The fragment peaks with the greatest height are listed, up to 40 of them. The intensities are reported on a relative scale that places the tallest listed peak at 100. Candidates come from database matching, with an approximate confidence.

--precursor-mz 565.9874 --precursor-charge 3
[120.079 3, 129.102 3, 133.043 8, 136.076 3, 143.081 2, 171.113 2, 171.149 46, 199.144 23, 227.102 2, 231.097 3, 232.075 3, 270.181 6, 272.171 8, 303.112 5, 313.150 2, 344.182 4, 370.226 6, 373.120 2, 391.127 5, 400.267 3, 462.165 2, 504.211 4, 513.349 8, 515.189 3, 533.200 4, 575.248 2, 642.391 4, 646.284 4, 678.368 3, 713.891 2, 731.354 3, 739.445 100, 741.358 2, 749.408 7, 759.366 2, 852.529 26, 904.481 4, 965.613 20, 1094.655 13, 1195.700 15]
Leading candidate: VVAAC(cam)TELLPELKPR, 0.99
Elemental formula: C75H130N20O22S; Precursor error: +0.9 ppm; Explained intensity: 91%; Bonds covered: 12 of 14; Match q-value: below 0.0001; Organism: Sordaria macrospora; Precursor neutral mass: 1694.940 Da
Ion assignments: imm(C(cam)) = 133.043, int. AA = 143.081, int. VA = 171.113, a2+ = 171.149, b2+ = 199.144, int. PE = 227.102, int. TE = 231.097, int. AC(cam) = 232.075, b3+ = 270.181, y2+ = 272.171, int. AAC(cam) = 303.112, int. TEL = 344.182, y6++ = 370.226, int. C(cam)TE-H2O = 373.120, int. C(cam)TE = 391.127, y3+ = 400.267, int. AC(cam)TE = 462.165, int. C(cam)TEL = 504.211, y4+ = 513.349, y5+ = 642.391, y11++ = 678.368, y12++ = 713.891, y6+ = 739.445, y13++ = 749.408, y7+ = 852.529, y8+ = 965.613, y9+ = 1094.655, y10+ = 1195.700

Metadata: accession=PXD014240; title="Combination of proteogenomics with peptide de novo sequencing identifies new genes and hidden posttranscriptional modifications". Taxon: Sordaria macrospora. The proteins were cleaved with trypsin.